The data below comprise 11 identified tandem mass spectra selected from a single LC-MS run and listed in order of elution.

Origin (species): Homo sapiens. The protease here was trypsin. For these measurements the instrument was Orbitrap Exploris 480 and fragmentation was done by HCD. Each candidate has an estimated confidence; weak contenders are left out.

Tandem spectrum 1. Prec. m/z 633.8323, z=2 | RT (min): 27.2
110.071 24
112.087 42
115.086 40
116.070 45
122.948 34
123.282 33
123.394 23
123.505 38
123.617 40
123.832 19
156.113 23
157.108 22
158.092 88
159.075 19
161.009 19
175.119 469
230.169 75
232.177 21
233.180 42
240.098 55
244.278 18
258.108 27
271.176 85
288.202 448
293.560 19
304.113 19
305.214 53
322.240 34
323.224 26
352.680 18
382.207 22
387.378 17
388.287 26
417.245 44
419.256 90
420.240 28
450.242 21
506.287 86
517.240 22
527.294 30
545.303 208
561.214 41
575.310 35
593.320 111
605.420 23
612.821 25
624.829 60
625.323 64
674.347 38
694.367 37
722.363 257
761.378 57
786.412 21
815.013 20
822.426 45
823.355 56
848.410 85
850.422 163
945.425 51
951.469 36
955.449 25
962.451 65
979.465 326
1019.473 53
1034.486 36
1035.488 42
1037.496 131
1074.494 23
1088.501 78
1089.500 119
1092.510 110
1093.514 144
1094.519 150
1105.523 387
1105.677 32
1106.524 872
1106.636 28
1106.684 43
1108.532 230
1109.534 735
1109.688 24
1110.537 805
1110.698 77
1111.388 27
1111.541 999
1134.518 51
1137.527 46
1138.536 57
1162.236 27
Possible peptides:
- [+304.2071]-NSSEQELR, firm
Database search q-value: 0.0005; Protein's organism: Homo sapiens; Measured neutral mass: 1265.650 Da; Order taken from the database: none
Annotation: y1 175.119, y2 288.202, y3 417.245, y4 545.303, y5 674.347, y6 761.378, y7 848.410, b1 419.256, b2 506.287, b3 593.320, b4 722.363, b5 850.422, b6 979.465, y1-H2O 157.108, y1-NH3 158.092, y2-NH3 271.176, y4-H2O 527.294, b3-H2O 575.310, a4 694.367, a5 822.426, a6 951.469, parent-H2O^2 624.829, parent-NH3^2 625.323, int SSE 304.113, imm. R-NH3 112.087, cleaved tag 305.214

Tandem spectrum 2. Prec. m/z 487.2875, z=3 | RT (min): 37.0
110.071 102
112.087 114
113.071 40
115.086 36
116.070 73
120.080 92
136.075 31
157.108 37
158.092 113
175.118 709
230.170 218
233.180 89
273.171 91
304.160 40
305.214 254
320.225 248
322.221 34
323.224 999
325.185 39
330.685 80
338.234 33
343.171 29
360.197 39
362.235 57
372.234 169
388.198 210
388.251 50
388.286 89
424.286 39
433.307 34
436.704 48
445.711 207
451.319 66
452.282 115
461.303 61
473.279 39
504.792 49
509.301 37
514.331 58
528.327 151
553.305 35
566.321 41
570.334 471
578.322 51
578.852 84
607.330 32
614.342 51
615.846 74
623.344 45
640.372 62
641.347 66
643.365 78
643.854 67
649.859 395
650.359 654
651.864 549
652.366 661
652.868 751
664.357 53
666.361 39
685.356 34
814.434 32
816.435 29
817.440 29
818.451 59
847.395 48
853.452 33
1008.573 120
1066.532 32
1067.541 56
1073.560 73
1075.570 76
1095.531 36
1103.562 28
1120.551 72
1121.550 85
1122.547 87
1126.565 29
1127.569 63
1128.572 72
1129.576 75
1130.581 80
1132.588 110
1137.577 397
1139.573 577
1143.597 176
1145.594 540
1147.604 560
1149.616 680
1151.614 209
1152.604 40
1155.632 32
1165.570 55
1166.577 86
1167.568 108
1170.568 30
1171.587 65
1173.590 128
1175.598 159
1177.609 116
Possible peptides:
- [+304.2071]-FGGGK[+304.2071]TER, good
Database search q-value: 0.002; Protein's organism: Homo sapiens; Measured neutral mass: 1458.841 Da; Order taken from the database: none
Annotation: y1 175.118, y2 304.160, y7 1008.573, y7^2 504.792, b1 452.282, b2 509.301, b3 566.321, b4 623.344, b5^2 528.327, b6^2 578.852, b7^2 643.365, y1-H2O 157.108, y1-NH3 158.092, b6-NH3^2 570.334, a1 424.286, imm. R-NH3 112.087, imm. F 120.080, cleaved tag 305.214

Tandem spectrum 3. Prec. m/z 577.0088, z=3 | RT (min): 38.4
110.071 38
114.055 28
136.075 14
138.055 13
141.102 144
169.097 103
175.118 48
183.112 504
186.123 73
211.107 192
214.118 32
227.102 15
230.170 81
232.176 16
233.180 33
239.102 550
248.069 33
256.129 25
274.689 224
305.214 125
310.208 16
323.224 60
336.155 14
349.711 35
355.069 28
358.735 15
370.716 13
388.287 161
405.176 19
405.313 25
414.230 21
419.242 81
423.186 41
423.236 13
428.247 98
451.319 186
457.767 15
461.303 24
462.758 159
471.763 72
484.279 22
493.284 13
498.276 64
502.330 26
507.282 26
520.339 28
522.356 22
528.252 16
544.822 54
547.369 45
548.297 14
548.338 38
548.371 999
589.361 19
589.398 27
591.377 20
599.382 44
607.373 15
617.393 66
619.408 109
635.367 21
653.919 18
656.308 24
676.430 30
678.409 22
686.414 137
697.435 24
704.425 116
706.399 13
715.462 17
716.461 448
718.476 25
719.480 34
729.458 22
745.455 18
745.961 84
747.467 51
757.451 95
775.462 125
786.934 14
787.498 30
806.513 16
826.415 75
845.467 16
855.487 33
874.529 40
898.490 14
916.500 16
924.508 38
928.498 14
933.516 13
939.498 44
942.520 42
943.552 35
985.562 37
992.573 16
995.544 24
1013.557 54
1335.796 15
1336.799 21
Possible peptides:
- [+42.0106]-PDPAK[+304.2071]SAPAPK[+304.2071], firm
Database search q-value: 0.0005; Measured neutral mass: 1728.005 Da; Order taken from the database: P1-A4
Annotation: y1 451.319, y2 548.371, y2^2 274.689, y3 619.408, y3^2 310.208, y4 716.461, y4^2 358.735, y5 787.498, y6 874.529, y7^2 653.919, b4 423.186, b5 855.487, b5^2 428.247, b6 942.520, b6^2 471.763, b7 1013.557, b7^2 507.282, y9-NH3^2 729.458, b4-H2O 405.176, b5-H2O^2 419.242, b6-H2O 924.508, b6-H2O^2 462.758, b7-H2O 995.544, b7-H2O^2 498.276, a2 227.102, a7 985.562, int PA-CO 141.102, int PA 169.097, int SAP 256.129, int K[+304.2071]S-H2O 502.330, int K[+304.2071]S 520.339, int AK[+304.2071]S 591.377, cleaved tag 305.214

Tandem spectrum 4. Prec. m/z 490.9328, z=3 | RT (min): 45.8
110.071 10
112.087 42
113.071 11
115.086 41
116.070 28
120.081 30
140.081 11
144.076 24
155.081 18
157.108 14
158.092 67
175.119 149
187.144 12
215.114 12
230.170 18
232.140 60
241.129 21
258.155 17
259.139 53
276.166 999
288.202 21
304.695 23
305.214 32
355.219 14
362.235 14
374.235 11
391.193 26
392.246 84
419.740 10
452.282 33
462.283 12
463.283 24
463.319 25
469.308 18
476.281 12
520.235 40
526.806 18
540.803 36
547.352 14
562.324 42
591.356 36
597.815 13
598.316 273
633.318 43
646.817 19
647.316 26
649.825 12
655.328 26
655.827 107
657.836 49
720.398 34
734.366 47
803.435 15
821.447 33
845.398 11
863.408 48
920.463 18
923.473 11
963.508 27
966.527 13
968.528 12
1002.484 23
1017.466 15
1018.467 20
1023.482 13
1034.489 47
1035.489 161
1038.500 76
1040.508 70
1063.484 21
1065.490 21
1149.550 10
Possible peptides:
- [+304.2071]-FRETLEDTR, firm
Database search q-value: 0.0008; Protein's organism: Homo sapiens; Measured neutral mass: 1469.777 Da; Order taken from the database: none
Annotation: y1 175.119, y2 276.166, y3 391.193, y4 520.235, y5 633.318, y6 734.366, y7 863.408, b1 452.282, b2^2 304.695, b4^2 419.740, b5^2 476.281, b6^2 540.803, b7^2 598.316, y1-H2O 157.108, y1-NH3 158.092, y2-H2O 258.155, y2-NH3 259.139, y7-H2O 845.398, y8-NH3 1002.484, b2-NH3 591.356, b3-NH3 720.398, b4-NH3 821.447, imm. R-NH3 112.087, imm. F 120.081, cleaved tag 305.214

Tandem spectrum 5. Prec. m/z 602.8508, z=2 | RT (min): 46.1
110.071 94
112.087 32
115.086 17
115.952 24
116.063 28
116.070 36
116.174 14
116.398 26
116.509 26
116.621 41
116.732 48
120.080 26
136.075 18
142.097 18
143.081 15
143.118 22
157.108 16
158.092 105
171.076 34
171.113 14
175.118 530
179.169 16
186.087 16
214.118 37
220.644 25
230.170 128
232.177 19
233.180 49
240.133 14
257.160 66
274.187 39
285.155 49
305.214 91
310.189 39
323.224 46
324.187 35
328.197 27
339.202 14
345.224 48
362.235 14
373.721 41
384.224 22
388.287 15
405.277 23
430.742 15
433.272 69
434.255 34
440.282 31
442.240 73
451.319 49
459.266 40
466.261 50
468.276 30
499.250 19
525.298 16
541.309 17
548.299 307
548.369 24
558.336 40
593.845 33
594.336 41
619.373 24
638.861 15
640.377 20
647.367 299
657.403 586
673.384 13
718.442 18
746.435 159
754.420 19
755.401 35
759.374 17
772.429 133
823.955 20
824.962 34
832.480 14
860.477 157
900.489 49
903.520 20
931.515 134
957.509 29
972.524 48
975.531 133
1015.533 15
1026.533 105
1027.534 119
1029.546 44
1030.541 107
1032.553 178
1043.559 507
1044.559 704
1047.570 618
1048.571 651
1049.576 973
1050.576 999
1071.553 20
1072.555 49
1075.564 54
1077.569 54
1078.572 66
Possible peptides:
- [+304.2071]-QDVVNAVR, firm
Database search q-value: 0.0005; Protein's organism: Homo sapiens; Measured neutral mass: 1203.687 Da; Order taken from the database: none
Annotation: y1 175.118, y2 274.187, y3 345.224, y4 459.266, y5 558.336, y6 657.403, y7 772.429, b1 433.272, b2 548.299, b3 647.367, b4 746.435, b5 860.477, b6 931.515, y1-H2O 157.108, y1-NH3 158.092, y2-NH3 257.160, y3-NH3 328.197, y4-NH3 442.240, y5-NH3 541.309, y6-NH3 640.377, y7-H2O 754.420, y7-NH3 755.401, a1 405.277, a3 619.373, a4 718.442, a5 832.480, a6 903.520, parent-H2O^2 593.845, parent-NH3^2 594.336, int VNA 285.155, int VVNA 384.224, imm. R-NH3 112.087, cleaved tag 305.214

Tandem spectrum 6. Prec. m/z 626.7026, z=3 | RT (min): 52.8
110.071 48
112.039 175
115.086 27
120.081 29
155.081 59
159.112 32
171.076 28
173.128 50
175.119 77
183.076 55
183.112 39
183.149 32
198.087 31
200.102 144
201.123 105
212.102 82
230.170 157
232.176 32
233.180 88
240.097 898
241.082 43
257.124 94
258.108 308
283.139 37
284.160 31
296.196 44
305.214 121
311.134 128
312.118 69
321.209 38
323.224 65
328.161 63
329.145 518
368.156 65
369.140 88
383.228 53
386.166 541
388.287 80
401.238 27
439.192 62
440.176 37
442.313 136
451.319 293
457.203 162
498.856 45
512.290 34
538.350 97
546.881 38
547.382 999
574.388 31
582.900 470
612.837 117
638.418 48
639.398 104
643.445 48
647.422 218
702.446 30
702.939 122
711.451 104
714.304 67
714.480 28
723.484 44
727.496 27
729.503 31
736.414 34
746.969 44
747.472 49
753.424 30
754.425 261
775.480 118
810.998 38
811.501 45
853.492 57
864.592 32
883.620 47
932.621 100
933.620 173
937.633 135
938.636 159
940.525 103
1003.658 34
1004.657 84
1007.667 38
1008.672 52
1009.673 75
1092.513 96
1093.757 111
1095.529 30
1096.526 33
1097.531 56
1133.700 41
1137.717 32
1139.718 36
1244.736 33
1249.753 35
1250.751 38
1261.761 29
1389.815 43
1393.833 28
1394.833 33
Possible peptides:
- [+42.0106]-SQAGAQEAPIK[+304.2071]K[+304.2071], firm
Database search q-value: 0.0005; Protein's organism: Homo sapiens; Measured neutral mass: 1877.086 Da; Order taken from the database: S1-Q2
Annotation: y1 451.319, y2 883.620, y2^2 442.313, y3^2 498.856, y4 1093.757, y4^2 547.382, y5^2 582.900, y6^2 647.422, y7^2 711.451, y8^2 746.969, y9^2 775.480, y10^2 810.998, b2 258.108, b3 329.145, b4 386.166, b5 457.203, b7 714.304, y5-NH3^2 574.388, y6-H2O^2 638.418, y7-H2O^2 702.446, y7-NH3^2 702.939, b2-H2O 240.097, b2-NH3 241.082, b3-H2O 311.134, b3-NH3 312.118, b4-H2O 368.156, b4-NH3 369.140, b5-H2O 439.192, b5-NH3 440.176, int QA 200.102, int QAG 257.124, int QAGA 328.161, int PIK[+304.2071] 643.445, int APIK[+304.2071] 714.480, cleaved tag 305.214, y8^2+i 747.472, y10^2+i 811.501

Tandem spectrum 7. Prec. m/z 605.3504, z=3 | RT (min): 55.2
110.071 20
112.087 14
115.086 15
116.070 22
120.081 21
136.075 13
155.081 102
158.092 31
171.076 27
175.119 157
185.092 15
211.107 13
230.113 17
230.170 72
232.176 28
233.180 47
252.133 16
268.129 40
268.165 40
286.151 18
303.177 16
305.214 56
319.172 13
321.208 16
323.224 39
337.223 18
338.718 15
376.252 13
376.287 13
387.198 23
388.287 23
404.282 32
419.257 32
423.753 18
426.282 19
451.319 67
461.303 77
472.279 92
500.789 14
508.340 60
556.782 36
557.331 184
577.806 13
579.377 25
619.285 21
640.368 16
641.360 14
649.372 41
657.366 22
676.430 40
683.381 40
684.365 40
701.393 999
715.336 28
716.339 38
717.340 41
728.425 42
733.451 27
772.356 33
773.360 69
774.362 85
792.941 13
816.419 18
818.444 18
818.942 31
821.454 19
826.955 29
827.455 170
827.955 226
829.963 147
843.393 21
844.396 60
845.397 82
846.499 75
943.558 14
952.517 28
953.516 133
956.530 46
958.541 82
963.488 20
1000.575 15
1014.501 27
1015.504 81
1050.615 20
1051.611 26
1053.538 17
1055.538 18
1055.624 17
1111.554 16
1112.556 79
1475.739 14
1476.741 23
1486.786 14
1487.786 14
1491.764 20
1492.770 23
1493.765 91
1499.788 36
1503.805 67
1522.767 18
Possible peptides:
- [+304.2071]-NK[+304.2071]FDPSLTQR, firm
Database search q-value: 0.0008; Protein's organism: Homo sapiens; Measured neutral mass: 1813.029 Da; Order taken from the database: P5-S6, L7-T8
Annotation: y1 175.119, y2 303.177, y6 701.393, y7 816.419, y8 963.488, b1 419.257, b2^2 426.282, b4^2 557.331, b6^2 649.372, y1-NH3 158.092, y2-NH3 286.151, y3-NH3 387.198, y6-H2O 683.381, y6-NH3 684.365, b6-H2O^2 640.368, imm. R-NH3 112.087, imm. F 120.081, cleaved tag 305.214

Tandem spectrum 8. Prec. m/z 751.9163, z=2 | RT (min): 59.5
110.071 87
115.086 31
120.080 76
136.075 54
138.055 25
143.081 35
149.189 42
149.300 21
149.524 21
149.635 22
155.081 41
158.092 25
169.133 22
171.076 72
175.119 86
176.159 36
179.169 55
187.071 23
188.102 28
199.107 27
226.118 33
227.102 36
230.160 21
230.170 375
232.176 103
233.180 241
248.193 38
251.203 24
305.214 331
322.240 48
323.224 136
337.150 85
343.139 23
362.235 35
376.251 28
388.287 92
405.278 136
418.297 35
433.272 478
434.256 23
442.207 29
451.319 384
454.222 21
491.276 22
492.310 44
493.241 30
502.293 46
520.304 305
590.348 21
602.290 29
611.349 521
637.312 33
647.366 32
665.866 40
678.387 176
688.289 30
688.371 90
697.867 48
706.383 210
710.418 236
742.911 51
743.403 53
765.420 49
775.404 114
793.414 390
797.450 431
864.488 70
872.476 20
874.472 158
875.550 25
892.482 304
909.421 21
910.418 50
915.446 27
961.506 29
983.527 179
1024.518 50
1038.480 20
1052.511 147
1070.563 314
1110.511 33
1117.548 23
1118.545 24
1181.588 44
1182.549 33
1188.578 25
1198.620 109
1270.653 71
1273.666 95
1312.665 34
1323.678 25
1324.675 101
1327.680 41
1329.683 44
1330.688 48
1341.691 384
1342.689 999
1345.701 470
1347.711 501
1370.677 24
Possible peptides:
- [+304.2071]-QSWSVC[+57.0215]K[+304.2071], firm
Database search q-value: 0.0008; Protein's organism: Homo sapiens; Measured neutral mass: 1501.818 Da; Order taken from the database: none
Annotation: y1 451.319, y2 611.349, y3 710.418, y4 797.450, y5 983.527, y6 1070.563, b1 433.272, b2 520.304, b3 706.383, b4 793.414, b5 892.482, b6 1052.511, b2-H2O 502.293, b3-H2O 688.371, b4-H2O 775.404, b5-H2O 874.472, a1 405.278, a2 492.310, a3 678.387, a4 765.420, a5 864.488, a6 1024.518, parent-H2O^2 742.911, parent-NH3^2 743.403, cleaved tag 305.214

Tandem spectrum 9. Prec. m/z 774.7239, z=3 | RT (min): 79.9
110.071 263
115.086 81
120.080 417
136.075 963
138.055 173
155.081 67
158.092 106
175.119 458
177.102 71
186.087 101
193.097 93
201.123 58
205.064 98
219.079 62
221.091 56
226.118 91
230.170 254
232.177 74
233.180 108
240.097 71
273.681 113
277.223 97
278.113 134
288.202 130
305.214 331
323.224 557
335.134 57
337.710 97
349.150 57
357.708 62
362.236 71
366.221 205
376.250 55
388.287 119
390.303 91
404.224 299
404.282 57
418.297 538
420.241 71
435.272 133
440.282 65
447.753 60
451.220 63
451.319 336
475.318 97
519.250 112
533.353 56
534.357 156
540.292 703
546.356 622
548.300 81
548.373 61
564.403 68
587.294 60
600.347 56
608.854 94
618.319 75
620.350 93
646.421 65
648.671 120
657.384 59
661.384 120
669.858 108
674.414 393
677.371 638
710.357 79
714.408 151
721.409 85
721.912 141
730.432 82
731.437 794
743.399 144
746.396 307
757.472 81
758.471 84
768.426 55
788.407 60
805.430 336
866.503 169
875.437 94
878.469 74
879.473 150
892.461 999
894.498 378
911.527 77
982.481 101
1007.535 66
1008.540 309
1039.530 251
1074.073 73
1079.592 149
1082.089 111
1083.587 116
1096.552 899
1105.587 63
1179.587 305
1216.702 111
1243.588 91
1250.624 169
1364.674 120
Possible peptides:
- [+304.2071]-LQQGYNAM[+15.9949]GFSQGGQFLR, firm
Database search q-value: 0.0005; Protein's organism: Homo sapiens; Measured neutral mass: 2321.150 Da; Order taken from the database: G14-Q15
Annotation: y1 175.119, y2 288.202, y3 435.272, y5 620.350, y6 677.371, y7 805.430, y8 892.461, y9 1039.530, y10 1096.552, y11 1243.588, b1 418.297, b2 546.356, b3 674.414, b4 731.437, b5 894.498, b6 1008.540, y1-NH3 158.092, y7-NH3 788.407, y8-NH3 875.437, y11-CH4SO 1179.587, y12-CH4SO 1250.624, y13-CH4SO 1364.674, b3-NH3 657.384, b4-NH3 714.408, a1 390.303, a3 646.421, a5 866.503, int QG 186.087, int GY-CO 193.097, int M[+15.9949]G 205.064, int AM[+15.9949] 219.079, int GY 221.091, int YN 278.113, int GYN 335.134, int QGY 349.150, imm. F 120.080, imm. Y 136.075, cleaved tag 305.214
Likely also present: [+304.2071]-RPTELLSNPQFIVDGATR, 3+, precursor 773.43. Ions: y4 404.224, y5 519.250, y6 618.319, y8 878.469

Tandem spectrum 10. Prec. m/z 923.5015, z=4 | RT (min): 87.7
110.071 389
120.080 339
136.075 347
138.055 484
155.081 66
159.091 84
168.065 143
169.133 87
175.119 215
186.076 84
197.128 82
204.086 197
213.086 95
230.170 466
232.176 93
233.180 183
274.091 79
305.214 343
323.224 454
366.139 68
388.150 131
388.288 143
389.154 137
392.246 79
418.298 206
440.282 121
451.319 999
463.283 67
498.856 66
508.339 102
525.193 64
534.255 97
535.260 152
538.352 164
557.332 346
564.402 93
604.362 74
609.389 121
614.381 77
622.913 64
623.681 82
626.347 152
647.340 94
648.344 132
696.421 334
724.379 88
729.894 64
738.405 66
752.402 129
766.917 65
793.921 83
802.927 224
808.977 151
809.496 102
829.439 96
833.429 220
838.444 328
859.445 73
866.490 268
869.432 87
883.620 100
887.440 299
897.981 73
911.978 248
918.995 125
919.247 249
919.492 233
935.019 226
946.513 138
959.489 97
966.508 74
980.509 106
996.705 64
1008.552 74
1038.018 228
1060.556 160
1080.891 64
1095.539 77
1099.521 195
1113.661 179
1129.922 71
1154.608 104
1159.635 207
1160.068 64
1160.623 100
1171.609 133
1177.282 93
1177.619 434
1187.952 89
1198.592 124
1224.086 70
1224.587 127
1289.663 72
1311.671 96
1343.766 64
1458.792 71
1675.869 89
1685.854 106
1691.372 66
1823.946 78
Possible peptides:
- [+304.2071]-LVRPEVDVMC[+57.0215]TAFHDNEETFLK[+304.2071]K[+304.2071], firm
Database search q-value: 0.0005; Protein's organism: Homo sapiens; Measured neutral mass: 3689.977 Da; Order taken from the database: V2-D7, V8-M9, N16-E18, T19-F20
Annotation: y1 451.319, y2 883.620, y3 996.705, y3^2 498.856, y5^2 622.913, y8^2 808.977, y9^2 866.490, y10^2 935.019, y10^3 623.681, y11^2 1008.552, y16^2 1289.663, b1 418.298, b7 1113.661, b7^2 557.332, b9 1343.766, b10^2 752.402, b11^2 802.927, b12 1675.869, b12^2 838.444, b13^2 911.978, b14^2 980.509, b15^2 1038.018, b18^2 1224.086, b22^3 1080.891, b11-H2O^2 793.921, b12-H2O^2 829.439, parent-H2O^4 918.995, parent-NH3^4 919.247, imm. H 110.071, imm. F 120.080, cleaved tag 305.214, parent-NH3^4+i 919.492, b18^2+i 1224.587

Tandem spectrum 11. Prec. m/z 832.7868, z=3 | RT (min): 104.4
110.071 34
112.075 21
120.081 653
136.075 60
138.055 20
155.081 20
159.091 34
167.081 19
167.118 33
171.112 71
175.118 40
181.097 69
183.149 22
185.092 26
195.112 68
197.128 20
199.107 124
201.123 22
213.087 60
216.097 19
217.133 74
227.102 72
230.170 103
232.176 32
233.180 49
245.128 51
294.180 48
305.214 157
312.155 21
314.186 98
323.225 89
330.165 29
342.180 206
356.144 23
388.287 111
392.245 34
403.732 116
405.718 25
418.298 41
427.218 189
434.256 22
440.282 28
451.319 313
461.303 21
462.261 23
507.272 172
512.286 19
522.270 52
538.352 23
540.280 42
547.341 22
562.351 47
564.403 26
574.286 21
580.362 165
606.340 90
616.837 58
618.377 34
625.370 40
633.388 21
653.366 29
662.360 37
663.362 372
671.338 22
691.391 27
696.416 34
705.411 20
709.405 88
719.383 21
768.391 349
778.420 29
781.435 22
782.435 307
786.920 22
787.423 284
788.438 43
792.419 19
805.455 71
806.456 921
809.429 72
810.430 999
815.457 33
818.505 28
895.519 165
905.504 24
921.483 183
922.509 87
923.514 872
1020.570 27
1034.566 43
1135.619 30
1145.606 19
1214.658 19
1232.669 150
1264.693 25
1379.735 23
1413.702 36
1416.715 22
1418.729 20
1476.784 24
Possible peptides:
- [+304.2071]-SDVGFLPPFPTLDPEEK[+304.2071], firm
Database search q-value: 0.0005; Protein's organism: Homo sapiens; Measured neutral mass: 2495.339 Da; Order taken from the database: none
Annotation: y1 451.319, y2 580.362, y3 709.405, y4 806.456, y4^2 403.732, y5 921.483, y6 1034.566, y7 1135.619, y8 1232.669, y8^2 616.837, y9 1379.735, y10 1476.784, y11^2 787.423, b1 392.245, b2 507.272, b3 606.340, b4 663.362, b5 810.430, b6 923.514, b7 1020.570, b9 1264.693, y2-H2O 562.351, y3-H2O 691.391, y4-H2O 788.438, y8-H2O 1214.658, y11-H2O^2 778.420, b5-H2O 792.419, b6-H2O 905.504, a5 782.435, a6 895.519, int PP-CO 167.118, int PT-CO 171.112, int PT-H2O 181.097, int DP-CO 185.092, int PP 195.112, int PT 199.107, int DP 213.087, int PF-CO 217.133, int PE 227.102, int PF 245.128, int TLD-H2O 312.155, int TLD 330.165, int PPF 342.180, int PEE 356.144, int PTLD 427.218, int PPFPT 540.280, int PPFPTL 653.366, int PFPTLD 671.338, imm. F 120.081, cleaved tag 305.214